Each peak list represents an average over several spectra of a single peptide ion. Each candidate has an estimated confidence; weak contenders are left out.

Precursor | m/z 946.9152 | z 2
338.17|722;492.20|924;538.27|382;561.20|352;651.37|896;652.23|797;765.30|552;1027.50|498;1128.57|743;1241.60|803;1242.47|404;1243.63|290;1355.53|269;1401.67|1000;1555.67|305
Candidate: Q(-17.03)NEHC(+57.02)LTNFDLAEYR (99%)
Theoretical neutral mass: 1891.8159 Da
Source protein: Unconventional myosin-Va (Myo5a, Q9QYF3)
Location: 1558-1572
Stretches of unproven order: Q1-H4, N8-D10, A12-E13, Y14-R15
Marked peaks: 338.17 (y2) | 492.20 (b4) | 538.27 (y4) | 651.37 (y5) | 765.30 (b6) | 1027.50 (y8) | 1128.57 (y9) | 1241.60 (y10) | 1355.53 (b11) | 1401.67 (y11) | 1555.67 (b13)

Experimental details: Sample organism: Rattus norvegicus. Fragmentation was done with CID. Fragment tolerance: 0.5 m/z.